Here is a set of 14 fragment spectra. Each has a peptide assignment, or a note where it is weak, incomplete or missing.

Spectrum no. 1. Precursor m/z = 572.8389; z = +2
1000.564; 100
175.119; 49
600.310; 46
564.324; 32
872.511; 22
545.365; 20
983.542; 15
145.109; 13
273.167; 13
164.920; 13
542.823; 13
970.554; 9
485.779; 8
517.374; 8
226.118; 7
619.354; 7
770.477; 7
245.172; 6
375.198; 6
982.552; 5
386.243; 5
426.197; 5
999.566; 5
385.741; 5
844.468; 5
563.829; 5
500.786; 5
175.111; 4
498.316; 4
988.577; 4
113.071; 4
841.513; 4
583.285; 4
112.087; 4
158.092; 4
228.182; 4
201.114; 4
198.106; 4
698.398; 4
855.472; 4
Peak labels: 175.119: y(1) +R | 375.198: y(3) +AE | 600.310: y(5) +PQ | 872.511: y(6) +K[+144.1021] | 273.167: b(1) +[+144.1021]-Q | 545.365: b(2) +K[+144.1021] | 770.477: b(4) +PQ | 385.741: b(4) 2+ | 841.513: b(5) +A | 970.554: b(6) +E | 485.779: b(6) 2+ | 158.092: y(1)-NH3 | 583.285: y(5)-NH3 | 855.472: y(6)-NH3 | 245.172: a(1) | 517.374: a(2) | 563.829: parent-H2O 2+ | 564.324: parent-NH3 2+ | 226.118: internal PQ | 426.197: internal PQAE | 498.316: internal K[+144.1021]PQ | 112.087: R-NH3 immonium | 145.109: tag ion
ID: [+144.1021]-QK[+144.1021]PQAER (95%)
Mods: an iTRAQ 4-plex tag on the N-terminus and an iTRAQ 4-plex tag on K2 | Share of listed intensity explained: 59% | Observed mass: 1143.663 Da | Residues whose order the peaks leave open: P3-Q4

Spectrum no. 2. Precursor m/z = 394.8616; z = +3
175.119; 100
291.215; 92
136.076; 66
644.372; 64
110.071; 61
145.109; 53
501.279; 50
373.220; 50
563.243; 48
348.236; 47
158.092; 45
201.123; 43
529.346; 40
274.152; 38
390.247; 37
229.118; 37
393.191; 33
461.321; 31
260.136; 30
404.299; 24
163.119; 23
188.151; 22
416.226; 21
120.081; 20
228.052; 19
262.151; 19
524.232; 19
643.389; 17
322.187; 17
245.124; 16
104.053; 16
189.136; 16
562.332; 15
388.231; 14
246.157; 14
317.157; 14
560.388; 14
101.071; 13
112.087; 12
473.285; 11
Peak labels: 175.119: y(1) +R | 262.151: y(2) +S | 393.191: y(3) +M | 524.232: y(4) +M | 274.152: b(1) +[+144.1021]-E | 373.220: b(2) +V | 501.279: b(3) +Q | 158.092: y(1)-NH3 | 245.124: y(2)-NH3 | 246.157: a(1) | 473.285: a(3) | 101.071: Q immonium | 104.053: M immonium | 112.087: R-NH3 immonium | 145.109: tag ion
ID: [+144.1021]-EVQASMMSR (99%)
Mods: an iTRAQ 4-plex tag on the N-terminus | Share of listed intensity explained: 37% | Observed mass: 1181.563 Da | Residues whose order the peaks leave open: A4-S5

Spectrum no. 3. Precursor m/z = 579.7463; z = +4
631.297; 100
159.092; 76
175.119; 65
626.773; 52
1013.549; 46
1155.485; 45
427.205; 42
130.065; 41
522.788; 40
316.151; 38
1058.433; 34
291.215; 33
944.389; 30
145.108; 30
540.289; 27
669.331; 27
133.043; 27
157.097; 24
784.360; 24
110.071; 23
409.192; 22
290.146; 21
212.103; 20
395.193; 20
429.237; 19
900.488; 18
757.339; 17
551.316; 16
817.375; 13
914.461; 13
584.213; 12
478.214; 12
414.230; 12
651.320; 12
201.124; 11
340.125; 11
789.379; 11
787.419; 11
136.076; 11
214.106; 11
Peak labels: 175.119: y(1) +R | 290.146: y(2) +D | 427.205: y(3) +H | 214.106: y(3) 2+ | 540.289: y(4) +I | 669.331: y(5) +E | 784.360: y(6) +D | 944.389: y(7) +C[+57.0215] | 1058.433: y(8) +N | 1155.485: y(9) +P | 626.773: y(10) 2+ +P | 429.237: b(2) +[+144.1021]-FH | 631.297: b(4) +SD | 316.151: b(4) 2+ | 817.375: b(5) +W | 409.192: b(5) 2+ | 651.320: y(5)-H2O | 789.379: a(5) | 212.103: internal PN | 340.125: internal HSD | 584.213: internal PPNC[+57.0215]D | 110.071: H immonium | 133.043: C(cam) immonium | 159.092: W immonium | 145.108: tag ion
ID: [+144.1021]-FHSDWC[+57.0215]SPPNC[+57.0215]DEIHDR (99%)
Mods: an iTRAQ 4-plex tag on the N-terminus, carbamidomethylation on C6 and carbamidomethylation on C11 | Share of listed intensity explained: 71% | Observed mass: 2314.956 Da | Residues whose order the peaks leave open: F1-H2, S3-D4, C6-S7

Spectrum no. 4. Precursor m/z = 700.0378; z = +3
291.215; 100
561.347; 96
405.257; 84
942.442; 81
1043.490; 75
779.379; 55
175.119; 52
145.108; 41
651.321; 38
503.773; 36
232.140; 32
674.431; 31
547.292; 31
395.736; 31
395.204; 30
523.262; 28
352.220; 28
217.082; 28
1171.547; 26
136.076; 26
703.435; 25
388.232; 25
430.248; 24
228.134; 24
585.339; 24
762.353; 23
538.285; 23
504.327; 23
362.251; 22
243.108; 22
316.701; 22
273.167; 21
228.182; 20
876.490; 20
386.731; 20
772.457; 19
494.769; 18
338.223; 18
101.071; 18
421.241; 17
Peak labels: 291.215: y(1) +K[+144.1021] | 405.257: y(2) +N | 504.327: y(3) +V | 561.347: y(4) +G | 674.431: y(5) +L | 876.490: y(7) +SD | 316.701: b(3) 2+ +[+144.1021]-K[+144.1021]NT | 703.435: b(4) +A | 352.220: b(4) 2+ | 395.736: b(5) 2+ +S | 503.773: b(7) 2+ +SE | 547.292: b(8) 2+ +S | 388.232: y(2)-NH3 | 772.457: b(5)-H2O | 386.731: b(5)-H2O 2+ | 430.248: b(6)-H2O 2+ | 494.769: b(7)-H2O 2+ | 538.285: b(8)-H2O 2+ | 217.082: internal SE | 145.108: tag ion
ID: [+144.1021]-K[+144.1021]NTASSESESDLGVNK[+144.1021] (99%)
Mods: an iTRAQ 4-plex tag on the N-terminus, an iTRAQ 4-plex tag on K1 and an iTRAQ 4-plex tag on K16 | Share of listed intensity explained: 53% | Observed mass: 2097.092 Da | Residues whose order the peaks leave open: K1-T3, S6-E7, S10-D11

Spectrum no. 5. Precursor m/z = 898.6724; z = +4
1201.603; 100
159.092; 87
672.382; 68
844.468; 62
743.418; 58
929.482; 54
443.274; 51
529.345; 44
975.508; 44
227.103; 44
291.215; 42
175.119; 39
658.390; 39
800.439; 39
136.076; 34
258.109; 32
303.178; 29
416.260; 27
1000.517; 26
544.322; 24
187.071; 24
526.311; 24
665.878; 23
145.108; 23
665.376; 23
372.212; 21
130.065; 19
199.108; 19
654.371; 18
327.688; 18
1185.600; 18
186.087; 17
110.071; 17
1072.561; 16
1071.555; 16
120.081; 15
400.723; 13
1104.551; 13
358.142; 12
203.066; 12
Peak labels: 175.119: y(1) +R | 303.178: y(2) +Q | 416.260: y(3) +L | 529.345: y(4) +L | 658.390: y(5) +E | 844.468: y(6) +W | 975.508: y(7) +M | 1104.551: y(8) +E | 1201.603: y(9) +P | 443.274: b(3) +[+144.1021]-VAQ | 544.322: b(4) +T | 672.382: b(5) +Q | 743.418: b(6) +A | 800.439: b(7) +G | 929.482: b(8) +E | 1000.517: b(9) +A | 1071.555: b(10) +A | 1185.600: b(12) +GG | 526.311: b(4)-H2O | 654.371: b(5)-H2O | 186.087: internal GQ | 187.071: internal GE | 199.108: internal PE-CO | 203.066: internal SD | 227.103: internal PE | 258.109: internal QE | 358.142: internal PEM | 159.092: W immonium | 145.108: tag ion | 1072.561: b(10) isotope
ID: [+144.1021]-VAQTQAGEAAGGWTGQESLSDSDPEMWELLQR (99%)
Mods: an iTRAQ 4-plex tag on the N-terminus | Share of listed intensity explained: 83% | Observed mass: 3590.660 Da | Residues whose order the peaks leave open: V1-Q3, W13-D23

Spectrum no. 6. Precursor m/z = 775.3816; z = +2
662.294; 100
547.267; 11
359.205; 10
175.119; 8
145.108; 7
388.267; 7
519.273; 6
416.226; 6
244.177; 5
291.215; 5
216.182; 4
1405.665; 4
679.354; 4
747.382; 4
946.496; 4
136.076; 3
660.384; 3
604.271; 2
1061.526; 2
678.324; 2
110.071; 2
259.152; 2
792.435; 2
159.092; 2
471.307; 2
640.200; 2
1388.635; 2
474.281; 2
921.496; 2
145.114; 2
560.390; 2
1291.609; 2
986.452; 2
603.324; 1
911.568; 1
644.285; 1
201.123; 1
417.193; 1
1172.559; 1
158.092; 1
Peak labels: 175.119: y(1) +R | 474.281: y(3) +WL | 603.324: y(4) +E | 946.496: y(7) +LTE | 1061.526: y(8) +D | 1291.609: y(10) +TE | 259.152: b(1) +[+144.1021]-N | 604.271: b(4) +TED | 158.092: y(1)-NH3 | 1172.559: y(9)-H2O | 159.092: W immonium | 145.108: tag ion
ID: [+144.1021]-NTEDLTEEWLR (90%)
Mods: an iTRAQ 4-plex tag on the N-terminus | Share of listed intensity explained: 15% | Observed mass: 1548.749 Da | Residues whose order the peaks leave open: T2-E3, L5-E7, W9-L10

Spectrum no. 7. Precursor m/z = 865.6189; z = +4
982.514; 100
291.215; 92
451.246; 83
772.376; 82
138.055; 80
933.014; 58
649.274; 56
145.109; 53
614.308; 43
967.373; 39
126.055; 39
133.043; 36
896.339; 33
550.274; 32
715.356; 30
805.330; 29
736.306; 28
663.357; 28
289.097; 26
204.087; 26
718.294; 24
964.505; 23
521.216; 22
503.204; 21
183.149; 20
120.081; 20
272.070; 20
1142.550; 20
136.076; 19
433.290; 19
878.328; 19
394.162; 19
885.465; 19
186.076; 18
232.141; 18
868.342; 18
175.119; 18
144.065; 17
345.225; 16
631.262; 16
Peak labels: 291.215: y(1) +K[+144.1021] | 451.246: y(2) +C[+57.0215] | 614.308: y(3) +Y | 715.356: y(4) +T | 772.376: y(5) +G | 885.465: y(6) +L | 982.514: y(7) +P | 1142.550: y(8) +C[+57.0215] | 521.216: b(3) +[+144.1021]-DC[+57.0215]T | 649.274: b(4) +Q | 736.306: b(5) +S | 896.339: b(6) +C[+57.0215] | 967.373: b(7) +A | 964.505: y(7)-H2O | 503.204: b(3)-H2O | 631.262: b(4)-H2O | 718.294: b(5)-H2O | 878.328: b(6)-H2O | 232.141: a(1) | 868.342: a(6) | 289.097: internal QC[+57.0215] | 120.081: F immonium | 133.043: C(cam) immonium | 136.076: Y immonium | 145.109: tag ion
ID: [+144.1021]-DC[+57.0215]TQSC[+57.0215]AC[+57.0215]TGGAVQC[+57.0215]QNFQC[+57.0215]PLGTYC[+57.0215]K[+144.1021] (99%)
Mods: an iTRAQ 4-plex tag on the N-terminus, carbamidomethylation on C2, carbamidomethylation on C6, carbamidomethylation on C8, carbamidomethylation on C15, carbamidomethylation on C20, carbamidomethylation on C26 and an iTRAQ 4-plex tag on K27 | Share of listed intensity explained: 68% | Observed mass: 3458.446 Da | Residues whose order the peaks leave open: D1-T3, C8-Q19

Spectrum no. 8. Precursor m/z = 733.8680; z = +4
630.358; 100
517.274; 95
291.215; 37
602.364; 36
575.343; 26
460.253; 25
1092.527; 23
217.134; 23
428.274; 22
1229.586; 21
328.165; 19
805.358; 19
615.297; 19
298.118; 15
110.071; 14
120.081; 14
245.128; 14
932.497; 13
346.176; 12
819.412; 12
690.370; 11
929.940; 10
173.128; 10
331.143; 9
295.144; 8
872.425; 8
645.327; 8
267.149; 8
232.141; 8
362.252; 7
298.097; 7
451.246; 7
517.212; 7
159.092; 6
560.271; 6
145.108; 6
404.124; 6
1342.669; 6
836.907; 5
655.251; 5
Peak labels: 291.215: y(1) +K[+144.1021] | 428.274: y(2) +H | 575.343: y(3) +F | 690.370: y(4) +D | 819.412: y(5) +E | 932.497: y(6) +I | 1092.527: y(7) +C[+57.0215] | 1229.586: y(8) +H | 615.297: y(8) 2+ | 1342.669: y(9) +I | 836.907: y(12) 2+ +C[+57.0215]GL | 872.425: y(13) 2+ +A | 929.940: y(14) 2+ +D | 232.141: b(1) +[+144.1021]-S | 460.253: b(3) +LD | 517.274: b(4) +G | 630.358: b(5) +I | 602.364: a(5) | 217.134: internal PF-CO | 245.128: internal PF | 298.097: internal HC[+57.0215] | 328.165: internal PFT-H2O | 331.143: internal C[+57.0215]GL | 346.176: internal PFT | 404.124: internal DAC[+57.0215]G | 560.271: internal PFTVD | 110.071: H immonium | 120.081: F immonium | 145.108: tag ion
ID: [+144.1021]-SLDGIPFTVDAC[+57.0215]GLIHC[+57.0215]IEDFHK[+144.1021] (99%)
Mods: an iTRAQ 4-plex tag on the N-terminus, carbamidomethylation on C12, carbamidomethylation on C17 and an iTRAQ 4-plex tag on K23 | Share of listed intensity explained: 86% | Observed mass: 2931.443 Da | Residues whose order the peaks leave open: L2-D3, P6-V9, C12-L14

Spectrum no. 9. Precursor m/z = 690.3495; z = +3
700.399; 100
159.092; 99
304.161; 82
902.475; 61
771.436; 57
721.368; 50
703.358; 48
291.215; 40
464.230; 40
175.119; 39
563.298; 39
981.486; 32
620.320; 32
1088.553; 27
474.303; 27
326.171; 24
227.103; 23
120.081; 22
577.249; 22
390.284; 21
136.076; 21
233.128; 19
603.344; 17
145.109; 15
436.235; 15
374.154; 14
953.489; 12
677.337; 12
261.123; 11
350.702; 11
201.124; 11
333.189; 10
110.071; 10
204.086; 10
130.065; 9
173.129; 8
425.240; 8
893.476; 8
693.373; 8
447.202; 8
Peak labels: 175.119: y(1) +R | 474.303: y(4) +VVT | 603.344: y(5) +E | 700.399: y(6) +P | 350.702: y(6) 2+ | 771.436: y(7) +A | 902.475: y(8) +M | 1088.553: y(9) +W | 333.189: b(2) +[+144.1021]-ST | 464.230: b(3) +M | 563.298: b(4) +V | 620.320: b(5) +G | 721.368: b(6) +T | 981.486: b(8) +PY | 703.358: b(6)-H2O | 436.235: a(3) | 693.373: a(6) | 953.489: a(8) | 173.129: internal VT-CO | 201.124: internal VT | 227.103: internal PE | 233.128: internal PY-CO | 261.123: internal PY | 326.171: internal PEV | 425.240: internal PEVV | 447.202: internal PYW | 136.076: Y immonium | 159.092: W immonium | 145.109: tag ion
ID: [+144.1021]-STMVGTPYWMAPEVVTR (99%)
Mods: an iTRAQ 4-plex tag on the N-terminus | Share of listed intensity explained: 78% | Observed mass: 2068.027 Da | Residues whose order the peaks leave open: S1-T2, P7-Y8, V14-T16

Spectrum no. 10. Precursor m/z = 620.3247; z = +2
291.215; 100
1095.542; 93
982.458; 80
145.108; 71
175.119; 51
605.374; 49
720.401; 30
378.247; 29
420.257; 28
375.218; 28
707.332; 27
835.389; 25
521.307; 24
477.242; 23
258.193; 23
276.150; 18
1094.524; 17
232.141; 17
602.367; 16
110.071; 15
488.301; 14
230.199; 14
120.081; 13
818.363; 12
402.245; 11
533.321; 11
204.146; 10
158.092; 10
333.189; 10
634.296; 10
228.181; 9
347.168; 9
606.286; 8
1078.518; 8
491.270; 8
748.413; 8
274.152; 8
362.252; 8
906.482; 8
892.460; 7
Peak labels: 175.119: y(1) +R | 477.242: y(4) +SSQ | 606.286: y(5) +E | 707.332: y(6) +T | 835.389: y(7) +Q | 982.458: y(8) +F | 258.193: b(1) +[+144.1021]-L | 533.321: b(3) +FQ | 158.092: y(1)-NH3 | 818.363: y(7)-NH3 | 230.199: a(1) | 120.081: F immonium | 145.108: tag ion
ID: [+144.1021]-LFQTESSQR (99%)
Mods: an iTRAQ 4-plex tag on the N-terminus | Share of listed intensity explained: 38% | Observed mass: 1238.635 Da | Residues whose order the peaks leave open: S6-Q8

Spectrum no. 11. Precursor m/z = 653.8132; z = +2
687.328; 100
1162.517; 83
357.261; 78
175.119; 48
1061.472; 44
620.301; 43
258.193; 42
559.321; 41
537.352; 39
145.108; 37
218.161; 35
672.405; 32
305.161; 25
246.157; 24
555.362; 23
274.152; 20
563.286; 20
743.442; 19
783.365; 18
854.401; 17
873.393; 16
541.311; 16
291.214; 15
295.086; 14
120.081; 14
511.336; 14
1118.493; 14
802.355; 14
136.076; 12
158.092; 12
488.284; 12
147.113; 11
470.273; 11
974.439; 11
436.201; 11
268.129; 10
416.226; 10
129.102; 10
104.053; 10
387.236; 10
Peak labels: 175.119: y(1) +R | 687.328: y(5) | 802.355: y(6) +D | 873.393: y(7) +A | 974.439: y(8) +T | 1061.472: y(9) +S | 246.157: b(1) +[+144.1021]-T | 620.301: b(5) | 783.365: b(6) +Y | 854.401: b(7) +A | 158.092: y(1)-NH3 | 305.161: y(2)-NH3 | 436.201: y(3)-NH3 | 416.226: b(3)-H2O | 218.161: a(1) | 104.053: M immonium | 120.081: F immonium | 136.076: Y immonium | 145.108: tag ion
ID: [+144.1021]-TSTADYAMFR (99%)
Mods: an iTRAQ 4-plex tag on the N-terminus | Share of listed intensity explained: 48% | Observed mass: 1305.612 Da | Residues whose order the peaks leave open: M8-F9

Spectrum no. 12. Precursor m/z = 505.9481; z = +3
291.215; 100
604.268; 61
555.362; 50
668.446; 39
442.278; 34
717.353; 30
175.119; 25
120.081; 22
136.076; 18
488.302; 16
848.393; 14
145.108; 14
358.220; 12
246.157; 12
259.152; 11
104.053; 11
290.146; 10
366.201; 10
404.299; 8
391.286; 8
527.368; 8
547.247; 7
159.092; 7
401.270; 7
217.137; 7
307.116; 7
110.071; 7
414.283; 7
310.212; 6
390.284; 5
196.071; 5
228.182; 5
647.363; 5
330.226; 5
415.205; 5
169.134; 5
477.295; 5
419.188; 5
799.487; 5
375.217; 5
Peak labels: 175.119: y(1) +R | 290.146: y(2) +D | 419.188: y(3) +E | 547.247: y(4) +Q | 604.268: y(5) +G | 717.353: y(6) +L | 848.393: y(7) +M | 246.157: b(1) +[+144.1021]-T | 442.278: b(3) +PV | 555.362: b(4) +L | 668.446: b(5) +L | 799.487: b(6) +M | 414.283: a(3) | 527.368: a(4) | 310.212: internal PVL | 104.053: M immonium | 145.108: tag ion
ID: [+144.1021]-TPVLLMLGQEDR (99%)
Mods: an iTRAQ 4-plex tag on the N-terminus | Share of listed intensity explained: 54% | Observed mass: 1514.822 Da | Residues whose order the peaks leave open: P2-V3

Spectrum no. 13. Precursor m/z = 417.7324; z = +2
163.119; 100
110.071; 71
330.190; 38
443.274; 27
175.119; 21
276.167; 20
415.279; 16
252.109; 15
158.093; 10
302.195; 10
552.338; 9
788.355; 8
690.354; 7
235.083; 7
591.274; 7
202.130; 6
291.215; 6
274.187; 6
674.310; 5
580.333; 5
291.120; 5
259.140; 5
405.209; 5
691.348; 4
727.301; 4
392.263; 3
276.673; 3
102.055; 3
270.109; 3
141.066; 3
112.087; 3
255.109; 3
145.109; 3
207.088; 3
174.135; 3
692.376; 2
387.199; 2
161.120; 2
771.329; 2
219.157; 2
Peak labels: 175.119: y(1) +R | 202.130: b(1) +[+144.1021]-G | 158.093: y(1)-NH3 | 387.199: y(4)-NH3 | 174.135: a(1) | 112.087: R-NH3 immonium | 145.109: tag ion
ID: [+144.1021]-GAASSAAR (65%) or [+144.1021]-GGGTSGVR (5%) or other (30%)
Another sequence also explains some of the peaks.
Observed mass: 833.450 Da

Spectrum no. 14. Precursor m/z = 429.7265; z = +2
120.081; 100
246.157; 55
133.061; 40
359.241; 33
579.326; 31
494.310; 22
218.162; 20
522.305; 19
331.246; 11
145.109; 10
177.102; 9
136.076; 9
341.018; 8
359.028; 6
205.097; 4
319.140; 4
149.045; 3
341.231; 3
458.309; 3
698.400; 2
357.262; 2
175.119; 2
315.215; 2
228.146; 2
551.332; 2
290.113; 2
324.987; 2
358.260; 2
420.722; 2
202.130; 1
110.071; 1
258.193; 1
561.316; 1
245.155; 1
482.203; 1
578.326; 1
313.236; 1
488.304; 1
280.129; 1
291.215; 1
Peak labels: 133.061: y(2) +GG | 280.129: y(3) +F | 246.157: b(1) +[+144.1021]-T | 359.241: b(2) +L | 522.305: b(3) +Y | 579.326: b(4) +G | 319.140: y(4)-H2O | 341.231: b(2)-H2O | 561.316: b(4)-H2O | 218.162: a(1) | 331.246: a(2) | 494.310: a(3) | 551.332: a(4) | 420.722: parent-H2O 2+ | 177.102: internal GF-CO | 205.097: internal GF | 120.081: F immonium | 136.076: Y immonium | 145.109: tag ion
ID: [+144.1021]-TLYGFGG (95%)
Mods: an iTRAQ 4-plex tag on the N-terminus | Share of listed intensity explained: 89% | Observed mass: 857.438 Da | Residues whose order the peaks leave open: none

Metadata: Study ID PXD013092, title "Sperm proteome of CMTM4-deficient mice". The sample material stems from Mus musculus. Conditions of this sample: material: sperm; itraq mix: Cmtm4 knockout and wild type. Proteolytic enzyme: trypsin. Measured on Q Exactive.